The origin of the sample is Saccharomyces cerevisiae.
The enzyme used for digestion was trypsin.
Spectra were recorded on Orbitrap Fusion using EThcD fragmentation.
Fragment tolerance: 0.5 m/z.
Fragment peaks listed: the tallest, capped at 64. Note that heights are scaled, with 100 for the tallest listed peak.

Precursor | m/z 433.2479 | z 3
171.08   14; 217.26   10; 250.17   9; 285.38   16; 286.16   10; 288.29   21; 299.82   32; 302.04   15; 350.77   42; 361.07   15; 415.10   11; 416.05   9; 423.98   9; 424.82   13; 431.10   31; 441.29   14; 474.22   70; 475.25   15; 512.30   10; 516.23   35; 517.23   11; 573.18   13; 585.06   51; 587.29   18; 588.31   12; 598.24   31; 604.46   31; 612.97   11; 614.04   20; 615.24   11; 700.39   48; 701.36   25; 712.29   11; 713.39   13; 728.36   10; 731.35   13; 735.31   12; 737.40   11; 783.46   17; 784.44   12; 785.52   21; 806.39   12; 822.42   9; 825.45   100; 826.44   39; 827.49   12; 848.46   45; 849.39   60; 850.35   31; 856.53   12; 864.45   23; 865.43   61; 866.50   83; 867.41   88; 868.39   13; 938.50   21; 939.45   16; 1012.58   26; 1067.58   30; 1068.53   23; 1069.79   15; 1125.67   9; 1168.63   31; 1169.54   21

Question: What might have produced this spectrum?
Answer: RNMPVPILETK (0.99)

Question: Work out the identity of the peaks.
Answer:
825.45 → c7+
474.22 → z4+
585.06 → c10++
700.39 → y6+
350.77 → y6++
516.23 → c4+
598.24 → b5+
1168.63 → c10+
1067.58 → c9+
288.29 → c2+
938.50 → c8+
587.29 → z5+
783.46 → z7+
361.07 → z3+
712.29 → c6+
1125.67 → z10+

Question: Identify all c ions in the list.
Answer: c2, c4, c6, c7, c8, c9 and c10.

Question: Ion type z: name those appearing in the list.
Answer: z3, z4, z5, z7 and z10.

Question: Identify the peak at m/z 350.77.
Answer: That peak, m/z 350.77, is y6++: the last 6 residues (PILETK), charge 2+.

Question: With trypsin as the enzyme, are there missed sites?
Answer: 1, after R1.